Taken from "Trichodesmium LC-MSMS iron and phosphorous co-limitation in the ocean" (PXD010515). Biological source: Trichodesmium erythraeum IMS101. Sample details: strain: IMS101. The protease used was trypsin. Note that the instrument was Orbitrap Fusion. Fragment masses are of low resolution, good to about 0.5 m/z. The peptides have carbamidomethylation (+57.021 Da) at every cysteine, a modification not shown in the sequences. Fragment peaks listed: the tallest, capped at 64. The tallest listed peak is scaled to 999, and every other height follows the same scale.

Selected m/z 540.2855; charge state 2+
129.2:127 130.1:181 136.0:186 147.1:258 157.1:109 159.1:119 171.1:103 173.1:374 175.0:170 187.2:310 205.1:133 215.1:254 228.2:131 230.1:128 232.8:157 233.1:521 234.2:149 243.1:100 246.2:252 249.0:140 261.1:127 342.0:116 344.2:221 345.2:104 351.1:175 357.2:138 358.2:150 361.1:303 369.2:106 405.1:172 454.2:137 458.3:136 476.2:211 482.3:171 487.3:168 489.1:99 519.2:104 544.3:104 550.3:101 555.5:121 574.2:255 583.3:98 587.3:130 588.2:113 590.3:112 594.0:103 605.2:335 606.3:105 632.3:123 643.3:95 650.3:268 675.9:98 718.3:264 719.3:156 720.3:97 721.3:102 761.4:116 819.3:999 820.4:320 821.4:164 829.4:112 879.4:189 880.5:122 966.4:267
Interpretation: LFTLEDDVK - 0.99
PTMs: none | Molecular formula: C49H78N10O17 | Calculated monoisotopic mass: 1078.5546 Da | Error: +1.7 ppm | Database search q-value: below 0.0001 | Observed mass: 1078.556 Da
Identified fragments: 147.1: y1, 246.2: y2, 361.1: y3, 476.2: y4, 605.2: y5, 718.3: y6, 819.3: y7, 966.4: y8, 261.1: b2, 243.1: b2-H2O, 233.1: a2, 344.2: b3-H2O or y3-NH3, 606.3: y5 isotope, 820.4: y7 isotope